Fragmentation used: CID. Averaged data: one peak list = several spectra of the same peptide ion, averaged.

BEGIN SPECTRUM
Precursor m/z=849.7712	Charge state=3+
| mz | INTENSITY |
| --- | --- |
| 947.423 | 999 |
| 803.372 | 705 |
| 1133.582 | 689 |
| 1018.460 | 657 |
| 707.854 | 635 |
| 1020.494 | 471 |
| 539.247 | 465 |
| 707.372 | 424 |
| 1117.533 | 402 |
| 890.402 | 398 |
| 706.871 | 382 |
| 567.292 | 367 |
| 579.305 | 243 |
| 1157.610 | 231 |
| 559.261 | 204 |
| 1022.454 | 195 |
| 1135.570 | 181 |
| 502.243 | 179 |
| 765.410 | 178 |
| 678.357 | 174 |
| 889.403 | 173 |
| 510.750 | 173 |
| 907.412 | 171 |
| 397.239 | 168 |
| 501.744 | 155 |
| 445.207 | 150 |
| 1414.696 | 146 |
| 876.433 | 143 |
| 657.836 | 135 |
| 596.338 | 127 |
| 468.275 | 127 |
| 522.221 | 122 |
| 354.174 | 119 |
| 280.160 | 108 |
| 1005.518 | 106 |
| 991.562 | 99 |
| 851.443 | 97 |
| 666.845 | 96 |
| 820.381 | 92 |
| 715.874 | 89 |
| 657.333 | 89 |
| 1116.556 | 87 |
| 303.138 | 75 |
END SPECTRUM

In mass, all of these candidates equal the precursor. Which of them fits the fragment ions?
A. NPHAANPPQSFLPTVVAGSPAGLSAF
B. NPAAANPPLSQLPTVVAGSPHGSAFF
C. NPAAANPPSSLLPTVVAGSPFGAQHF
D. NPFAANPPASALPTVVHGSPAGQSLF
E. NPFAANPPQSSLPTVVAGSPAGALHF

Choice C, NPAAANPPSSLLPTVVAGSPFGAQHF. Matched b and y ions per candidate: 1 for A, 3 for B, 16 for C, 0 for D and 1 for E.

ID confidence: near certain
Labelled peaks: 303.138 -> y2; 502.243 -> y4; 559.261 -> y5; 803.372 -> y7; 890.402 -> y8; 947.423 -> y9; 1018.460 -> y10; 1117.533 -> y11; 1414.696 -> y14; 707.854 -> y14++; 354.174 -> b4; 539.247 -> b6; 820.381 -> b9; 907.412 -> b10; 1020.494 -> b11; 1133.582 -> b12; 522.221 -> b6-NH3; 889.403 -> b10-H2O; 1116.556 -> b12-NH3; 397.239 -> int PTVV; 468.275 -> int PTVVA